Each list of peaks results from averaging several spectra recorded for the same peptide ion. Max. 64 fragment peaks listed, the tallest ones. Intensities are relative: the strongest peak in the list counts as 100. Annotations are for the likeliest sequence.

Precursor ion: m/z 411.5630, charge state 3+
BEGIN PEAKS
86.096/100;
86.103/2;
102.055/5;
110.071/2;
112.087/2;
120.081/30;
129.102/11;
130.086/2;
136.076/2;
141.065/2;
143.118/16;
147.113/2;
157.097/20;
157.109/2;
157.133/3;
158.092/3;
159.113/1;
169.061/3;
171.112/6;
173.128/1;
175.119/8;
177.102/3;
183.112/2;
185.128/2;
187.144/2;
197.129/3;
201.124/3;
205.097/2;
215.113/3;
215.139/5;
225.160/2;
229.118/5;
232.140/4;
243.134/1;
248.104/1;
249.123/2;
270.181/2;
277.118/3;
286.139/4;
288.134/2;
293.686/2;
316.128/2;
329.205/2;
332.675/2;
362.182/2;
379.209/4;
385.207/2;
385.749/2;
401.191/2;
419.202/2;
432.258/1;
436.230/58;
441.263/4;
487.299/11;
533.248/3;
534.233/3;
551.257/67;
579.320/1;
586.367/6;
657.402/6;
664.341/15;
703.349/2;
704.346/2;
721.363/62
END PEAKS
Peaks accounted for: 175.119 -> y1, 232.140 -> y2, 379.209 -> y3, 436.230 -> y4, 551.257 -> y5, 664.341 -> y6, 332.675 -> y6^2, 243.134 -> b2, 157.109 -> y1-H2O, 158.092 -> y1-NH3, 215.113 -> y2-NH3, 362.182 -> y3-NH3, 419.202 -> y4-NH3, 534.233 -> y5-NH3, 215.139 -> a2, 143.118 -> int(VA-CO), 157.133 -> int(AI-CO), 171.112 -> int(VA), 177.102 -> int(GF-CO), 185.128 -> int(AI), 201.124 -> int(IN[+0.9840]-CO), 205.097 -> int(GF), 229.118 -> int(IN[+0.9840]), 286.139 -> int(IN[+0.9840]G), 86.096 -> Imm-L/I, 112.087 -> Imm-R-NH3, 120.081 -> Imm-F
Possible sequences:
1) [+42.0106]-TVRVAIN[+0.9840]GFGR - secure
Modified residues: acetylation on the N-terminus and deamidation on N7
Molecular formula: C54H89N17O16
Calculated mass: 1231.6673 Da
Bonds covered: 7 of 10
Protein match: D-erythrose-4-phosphate dehydrogenase (epd, P0A9B6)
Protein positions: 2-12

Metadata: Species of origin: Escherichia coli. How were the ions fragmented? By HCD.